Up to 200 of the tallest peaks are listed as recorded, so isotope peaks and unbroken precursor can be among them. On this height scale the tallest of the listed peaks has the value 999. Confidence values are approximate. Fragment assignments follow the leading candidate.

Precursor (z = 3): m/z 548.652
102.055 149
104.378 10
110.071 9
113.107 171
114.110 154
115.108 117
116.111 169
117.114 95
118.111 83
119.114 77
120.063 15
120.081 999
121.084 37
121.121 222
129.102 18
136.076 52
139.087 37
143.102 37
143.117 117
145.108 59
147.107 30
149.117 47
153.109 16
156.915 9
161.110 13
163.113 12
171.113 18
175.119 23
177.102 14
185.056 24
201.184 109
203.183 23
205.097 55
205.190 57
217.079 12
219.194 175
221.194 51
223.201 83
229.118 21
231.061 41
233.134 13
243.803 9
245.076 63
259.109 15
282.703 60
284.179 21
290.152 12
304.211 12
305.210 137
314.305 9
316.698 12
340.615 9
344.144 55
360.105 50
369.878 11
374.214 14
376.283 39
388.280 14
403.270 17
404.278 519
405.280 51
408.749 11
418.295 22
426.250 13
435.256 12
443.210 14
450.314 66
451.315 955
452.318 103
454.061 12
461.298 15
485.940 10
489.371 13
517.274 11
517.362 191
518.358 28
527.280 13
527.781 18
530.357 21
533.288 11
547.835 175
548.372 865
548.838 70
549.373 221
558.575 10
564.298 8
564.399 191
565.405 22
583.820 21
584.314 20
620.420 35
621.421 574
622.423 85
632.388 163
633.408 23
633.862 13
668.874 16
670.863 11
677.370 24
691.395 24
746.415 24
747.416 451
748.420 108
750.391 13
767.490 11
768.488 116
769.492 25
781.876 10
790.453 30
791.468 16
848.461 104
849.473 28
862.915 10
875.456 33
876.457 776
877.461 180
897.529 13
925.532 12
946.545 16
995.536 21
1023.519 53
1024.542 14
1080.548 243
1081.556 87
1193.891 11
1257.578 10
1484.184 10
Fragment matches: 451.315 = y_1, 876.457 = b_5, 621.421 = y_3, 404.278 = b_1, 747.416 = b_4, 1080.548 = b_7, 121.121 = reporter, 517.362 = b_2, 564.399 = y_2, 877.461 = b_5 isotope, 113.107 = reporter, 116.111 = reporter, 632.388 = b_3, 114.110 = reporter, 102.055 = imm. E, 305.210 = tag ion, 115.108 = reporter, 143.117 = int GL-CO, 768.488 = y_4, 748.420 = b_4 isotope, 848.461 = a_5, 452.318 = y_1 isotope, 117.114 = reporter, 1081.556 = b_7 isotope, 622.423 = y_3 isotope, 118.111 = reporter, 119.114 = reporter, 245.076 = int DE, 282.703 = y_2++, 344.144 = int IN(+0.98)D, 205.097 = int FG, 1023.519 = b_6, 405.280 = b_1 isotope, 231.061 = int N(+0.98)D, 376.283 = a_1, 769.492 = y_4 isotope, 565.405 = y_2 isotope, 229.118 = int IN(+0.98), 995.536 = y_6-NH3, 171.113 = int GL, 177.102 = int FG-CO, 489.371 = a_2, 897.529 = y_5, 217.079 = int DE-CO, 564.298 = y_7++
Peptide call: (+304.21)-VIN(+0.98)DEFGLK(+304.21)
Reliability: 0.99
Matched intensity: 62%
Bond coverage: 8 of 8
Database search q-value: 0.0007
Precursor neutral mass: 1642.934 Da
Residues whose order the peaks leave open: none

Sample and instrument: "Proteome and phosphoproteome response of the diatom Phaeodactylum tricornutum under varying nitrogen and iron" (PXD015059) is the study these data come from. Species sampled: Phaeodactylum tricornutum. Recorded for this sample: material: cells. enzyme=trypsin. For these measurements the instrument was LTQ Orbitrap Velos.